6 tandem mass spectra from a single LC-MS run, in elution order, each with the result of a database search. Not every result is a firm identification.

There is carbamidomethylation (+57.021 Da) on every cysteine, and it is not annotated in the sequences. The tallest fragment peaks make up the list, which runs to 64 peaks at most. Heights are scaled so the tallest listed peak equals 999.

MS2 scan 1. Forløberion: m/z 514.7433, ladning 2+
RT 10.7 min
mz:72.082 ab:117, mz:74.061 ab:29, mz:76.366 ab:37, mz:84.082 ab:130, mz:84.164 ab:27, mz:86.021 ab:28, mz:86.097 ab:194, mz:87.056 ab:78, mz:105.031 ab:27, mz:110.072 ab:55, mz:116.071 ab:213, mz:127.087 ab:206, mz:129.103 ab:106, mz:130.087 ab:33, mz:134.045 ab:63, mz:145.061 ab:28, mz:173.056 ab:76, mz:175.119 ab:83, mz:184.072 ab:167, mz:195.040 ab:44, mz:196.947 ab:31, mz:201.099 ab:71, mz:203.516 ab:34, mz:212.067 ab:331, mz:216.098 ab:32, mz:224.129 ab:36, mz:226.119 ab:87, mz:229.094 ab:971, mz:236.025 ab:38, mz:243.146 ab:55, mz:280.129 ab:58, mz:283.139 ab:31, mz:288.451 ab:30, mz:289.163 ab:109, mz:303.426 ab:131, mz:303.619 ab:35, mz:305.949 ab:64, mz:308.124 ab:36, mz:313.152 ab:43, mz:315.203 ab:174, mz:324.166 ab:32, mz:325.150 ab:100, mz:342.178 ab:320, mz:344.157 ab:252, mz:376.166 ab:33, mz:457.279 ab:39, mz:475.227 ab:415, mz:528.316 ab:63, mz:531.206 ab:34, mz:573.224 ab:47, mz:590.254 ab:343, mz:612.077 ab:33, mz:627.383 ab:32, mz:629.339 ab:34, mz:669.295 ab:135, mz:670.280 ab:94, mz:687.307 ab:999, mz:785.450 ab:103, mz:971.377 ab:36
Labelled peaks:
86.097 → imm L/I
87.056 → a1
145.061 → int(DG-CO)
173.056 → int(DG)
175.119 → y1
201.099 → a2
212.067 → b2-NH3
229.094 → b2
289.163 → y2
324.166 → b3-H2O
325.150 → b3-NH3
342.178 → b3
344.157 → y6 2+
475.227 → y4
573.224 → y5-NH3
590.254 → y5
669.295 → y6-H2O
670.280 → y6-NH3
687.307 → y6
Putative IDs:
1. NNLPDGENR (98%)
Theoretical neutral mass: 1027.4683 Da | Protein's organism: Candidatus Nitrospira | Residues the ladder does not order: G6-E7

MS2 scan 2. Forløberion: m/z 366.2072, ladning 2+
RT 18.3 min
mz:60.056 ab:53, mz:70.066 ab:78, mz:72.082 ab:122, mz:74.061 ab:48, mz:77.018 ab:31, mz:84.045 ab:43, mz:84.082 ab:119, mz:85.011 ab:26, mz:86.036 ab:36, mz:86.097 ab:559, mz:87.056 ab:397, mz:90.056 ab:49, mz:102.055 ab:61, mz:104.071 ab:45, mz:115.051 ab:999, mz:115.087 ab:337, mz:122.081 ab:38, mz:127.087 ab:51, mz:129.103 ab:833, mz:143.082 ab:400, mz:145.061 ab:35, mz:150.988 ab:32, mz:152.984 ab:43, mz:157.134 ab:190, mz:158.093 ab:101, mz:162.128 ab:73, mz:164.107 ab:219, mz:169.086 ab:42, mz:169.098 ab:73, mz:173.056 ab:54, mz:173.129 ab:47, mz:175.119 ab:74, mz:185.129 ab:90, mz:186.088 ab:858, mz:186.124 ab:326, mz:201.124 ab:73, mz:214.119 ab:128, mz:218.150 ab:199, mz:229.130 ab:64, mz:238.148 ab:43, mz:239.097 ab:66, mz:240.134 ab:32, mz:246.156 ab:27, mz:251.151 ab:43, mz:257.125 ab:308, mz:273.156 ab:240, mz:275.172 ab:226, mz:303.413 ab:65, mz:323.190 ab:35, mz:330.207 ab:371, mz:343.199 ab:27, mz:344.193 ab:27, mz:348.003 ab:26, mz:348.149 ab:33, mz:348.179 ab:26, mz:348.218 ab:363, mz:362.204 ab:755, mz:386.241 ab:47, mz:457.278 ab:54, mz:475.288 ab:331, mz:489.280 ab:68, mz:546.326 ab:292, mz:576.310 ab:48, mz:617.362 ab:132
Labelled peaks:
74.061 → a1
84.045 → imm E-H2O
86.097 → imm L/I
102.055 → imm E
158.093 → y1-NH3
175.119 → y1
229.130 → y2-NH3
246.156 → y2
Putative IDs:
1. TEAALAR (75%)

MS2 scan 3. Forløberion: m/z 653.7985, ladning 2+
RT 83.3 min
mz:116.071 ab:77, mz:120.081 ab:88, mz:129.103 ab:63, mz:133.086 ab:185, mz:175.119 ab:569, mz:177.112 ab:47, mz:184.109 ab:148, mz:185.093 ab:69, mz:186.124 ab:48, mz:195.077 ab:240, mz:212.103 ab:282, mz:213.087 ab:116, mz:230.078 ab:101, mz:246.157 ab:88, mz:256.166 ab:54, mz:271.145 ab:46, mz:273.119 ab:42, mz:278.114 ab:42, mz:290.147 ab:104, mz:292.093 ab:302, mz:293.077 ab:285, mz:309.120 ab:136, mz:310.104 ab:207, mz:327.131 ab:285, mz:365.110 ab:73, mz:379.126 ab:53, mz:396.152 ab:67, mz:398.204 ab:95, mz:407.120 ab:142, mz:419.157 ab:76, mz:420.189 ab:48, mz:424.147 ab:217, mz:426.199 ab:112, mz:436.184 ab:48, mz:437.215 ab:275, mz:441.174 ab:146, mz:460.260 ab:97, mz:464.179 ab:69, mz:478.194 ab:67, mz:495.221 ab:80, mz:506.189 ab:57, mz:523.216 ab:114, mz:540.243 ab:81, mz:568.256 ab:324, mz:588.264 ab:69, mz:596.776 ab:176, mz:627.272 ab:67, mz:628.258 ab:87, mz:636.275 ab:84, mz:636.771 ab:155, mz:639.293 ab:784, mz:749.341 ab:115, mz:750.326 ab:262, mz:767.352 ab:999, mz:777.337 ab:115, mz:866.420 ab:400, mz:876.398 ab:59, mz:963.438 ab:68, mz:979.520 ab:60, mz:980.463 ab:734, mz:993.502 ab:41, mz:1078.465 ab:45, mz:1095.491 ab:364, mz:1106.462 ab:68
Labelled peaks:
120.081 → imm F
175.119 → y1
184.109 → a2
185.093 → int(PD-CO)
195.077 → b2-NH3
212.103 → b2
213.087 → int(PD)
230.078 → int(DN)
273.119 → y2-NH3
290.147 → y2
309.120 → b3-H2O
310.104 → b3-NH3
327.131 → b3
420.189 → y3-NH3
424.147 → b4-NH3
426.199 → int(PDNV)
437.215 → y3
441.174 → b4
523.216 → b5-NH3
540.243 → b5
568.256 → y4
588.264 → y10-NH3 2+
596.776 → y10 2+
639.293 → y5
749.341 → y6-H2O
750.326 → y6-NH3
767.352 → y6
866.420 → y7
963.438 → y8-NH3
980.463 → y8
1078.465 → y9-NH3
1095.491 → y9
Putative IDs:
1. NPDNVQAMFDR (99%)
Theoretical neutral mass: 1305.5772 Da | Protein's organism: Candidatus Nitrospira | Residues the ladder does not order: none

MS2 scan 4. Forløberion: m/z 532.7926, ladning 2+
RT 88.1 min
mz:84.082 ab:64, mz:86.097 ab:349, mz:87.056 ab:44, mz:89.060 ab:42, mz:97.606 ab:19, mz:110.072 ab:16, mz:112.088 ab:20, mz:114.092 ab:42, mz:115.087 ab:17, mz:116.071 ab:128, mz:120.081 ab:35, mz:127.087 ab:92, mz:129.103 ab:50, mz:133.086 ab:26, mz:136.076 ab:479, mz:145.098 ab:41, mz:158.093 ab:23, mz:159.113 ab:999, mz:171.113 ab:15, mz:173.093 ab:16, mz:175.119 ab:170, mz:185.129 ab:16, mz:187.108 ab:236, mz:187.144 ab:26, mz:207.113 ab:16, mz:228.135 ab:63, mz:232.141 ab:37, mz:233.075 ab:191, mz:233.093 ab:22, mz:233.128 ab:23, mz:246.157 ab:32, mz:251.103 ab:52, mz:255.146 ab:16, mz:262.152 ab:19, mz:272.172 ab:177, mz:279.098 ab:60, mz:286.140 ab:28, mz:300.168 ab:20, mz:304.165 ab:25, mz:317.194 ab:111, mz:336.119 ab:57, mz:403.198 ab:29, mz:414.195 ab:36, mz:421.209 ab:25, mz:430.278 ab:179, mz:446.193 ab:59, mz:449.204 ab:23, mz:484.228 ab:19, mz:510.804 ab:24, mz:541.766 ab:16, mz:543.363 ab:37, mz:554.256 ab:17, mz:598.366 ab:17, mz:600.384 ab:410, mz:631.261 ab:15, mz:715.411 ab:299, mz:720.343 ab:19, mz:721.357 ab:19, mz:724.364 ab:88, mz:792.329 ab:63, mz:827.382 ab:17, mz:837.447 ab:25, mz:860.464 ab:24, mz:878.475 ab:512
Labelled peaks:
86.097 → imm L/I
112.088 → imm R-NH3
136.076 → imm Y
158.093 → y1-NH3
159.113 → a2
171.113 → int(GL)
175.119 → y1
185.129 → int(IA)
187.108 → b2
246.157 → y2
251.103 → int(YD-CO)
279.098 → int(YD)
286.140 → int(DGL)
300.168 → y3-NH3
317.194 → y3
336.119 → int(YDG)
430.278 → y4
449.204 → int(YDGL)
543.363 → y5
600.384 → y6
715.411 → y7
860.464 → y8-H2O
878.475 → y8
Putative IDs:
1. SVYDGLIAAR (99%)
Theoretical neutral mass: 1063.5662 Da | Protein's organism: Candidatus Nitrospira | Residues the ladder does not order: S1-V2

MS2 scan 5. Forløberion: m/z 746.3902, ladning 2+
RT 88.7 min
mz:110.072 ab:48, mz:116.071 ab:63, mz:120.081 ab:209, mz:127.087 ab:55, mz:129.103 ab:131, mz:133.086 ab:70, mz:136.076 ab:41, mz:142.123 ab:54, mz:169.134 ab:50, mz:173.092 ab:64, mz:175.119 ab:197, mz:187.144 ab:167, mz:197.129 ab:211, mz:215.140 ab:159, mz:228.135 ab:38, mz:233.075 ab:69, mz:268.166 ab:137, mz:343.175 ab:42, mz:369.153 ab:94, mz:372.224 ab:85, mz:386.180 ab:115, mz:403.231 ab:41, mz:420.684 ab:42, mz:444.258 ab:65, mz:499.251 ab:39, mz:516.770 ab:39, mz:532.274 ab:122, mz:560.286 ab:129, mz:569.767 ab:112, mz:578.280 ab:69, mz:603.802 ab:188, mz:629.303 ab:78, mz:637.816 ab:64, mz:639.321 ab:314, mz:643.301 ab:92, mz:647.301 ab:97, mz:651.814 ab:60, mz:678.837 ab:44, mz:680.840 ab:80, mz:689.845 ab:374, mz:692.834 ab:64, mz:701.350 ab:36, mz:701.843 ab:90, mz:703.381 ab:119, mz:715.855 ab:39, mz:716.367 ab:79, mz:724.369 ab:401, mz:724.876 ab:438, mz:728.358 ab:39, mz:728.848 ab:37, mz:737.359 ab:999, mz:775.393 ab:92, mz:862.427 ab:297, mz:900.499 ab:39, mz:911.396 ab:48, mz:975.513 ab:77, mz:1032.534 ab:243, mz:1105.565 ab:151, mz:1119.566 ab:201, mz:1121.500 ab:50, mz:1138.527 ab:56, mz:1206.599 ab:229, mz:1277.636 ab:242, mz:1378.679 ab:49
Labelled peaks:
173.092 → int(TA)
175.119 → y1
187.144 → a2
197.129 → b2-H2O
215.140 → b2
268.166 → b3-H2O
403.231 → y3
499.251 → b6-H2O
516.770 → y9 2+
532.274 → y4
560.286 → y10 2+
603.802 → y11 2+
639.321 → y12 2+
647.301 → y5
680.840 → y13-H2O 2+
689.845 → y13 2+
775.393 → y6
862.427 → y7
975.513 → y8
1032.534 → y9
1119.566 → y10
1206.599 → y11
1277.636 → y12
1378.679 → y13
Putative IDs:
1. ITASSGLSKDEVER (99%)
Theoretical neutral mass: 1490.7577 Da | Protein's organism: Candidatus Nitrospira | Residues the ladder does not order: V12-E13

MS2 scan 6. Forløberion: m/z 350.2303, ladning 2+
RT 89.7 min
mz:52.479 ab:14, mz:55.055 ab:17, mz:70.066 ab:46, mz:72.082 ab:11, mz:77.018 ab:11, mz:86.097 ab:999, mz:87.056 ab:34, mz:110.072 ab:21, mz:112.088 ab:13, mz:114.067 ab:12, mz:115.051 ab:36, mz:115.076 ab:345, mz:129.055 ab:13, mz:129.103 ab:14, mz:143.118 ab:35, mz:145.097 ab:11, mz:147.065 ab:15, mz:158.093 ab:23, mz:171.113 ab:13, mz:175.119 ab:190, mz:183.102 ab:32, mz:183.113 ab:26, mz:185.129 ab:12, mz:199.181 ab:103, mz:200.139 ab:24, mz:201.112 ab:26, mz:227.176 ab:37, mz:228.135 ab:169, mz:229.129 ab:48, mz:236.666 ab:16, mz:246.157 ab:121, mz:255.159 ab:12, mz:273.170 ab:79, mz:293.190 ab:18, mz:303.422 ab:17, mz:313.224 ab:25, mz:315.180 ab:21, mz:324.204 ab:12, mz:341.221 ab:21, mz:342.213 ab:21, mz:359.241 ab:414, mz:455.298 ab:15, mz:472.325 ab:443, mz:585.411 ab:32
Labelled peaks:
86.097 → imm L/I
87.056 → a2
112.088 → imm R-NH3
115.051 → b2
143.118 → int(GL-CO)
158.093 → y1-NH3
171.113 → int(GL)
175.119 → y1
185.129 → int(LA)
199.181 → int(LL-CO)
200.139 → a3
227.176 → int(LL)
228.135 → b3
229.129 → y2-NH3
236.666 → y4 2+
246.157 → y2
313.224 → a4
341.221 → b4
342.213 → y3-NH3
359.241 → y3
455.298 → y4-NH3
472.325 → y4
585.411 → y5
Putative IDs:
1. GGLLLAR (95%)
Theoretical neutral mass: 698.4439 Da | Protein's organism: Candidatus Nitrospira | Residues the ladder does not order: none

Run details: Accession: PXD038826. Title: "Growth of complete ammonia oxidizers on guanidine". This sample is of Candidatus Nitrospira inopinata origin. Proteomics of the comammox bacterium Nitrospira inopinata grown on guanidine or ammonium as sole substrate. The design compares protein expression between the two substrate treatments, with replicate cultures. Cells lysed in urea/thiourea, reduced with DTT, alkylated with iodoacetamide, trypsin digested, desalted on C18 ZipTips; nanoLC-MS on Q Exactive HF, Orbitrap MS 350-1550 m/z at 120,000 resolution. Cleavage enzyme: trypsin. For these measurements the instrument was Q Exactive HF and fragmentation was done by HCD.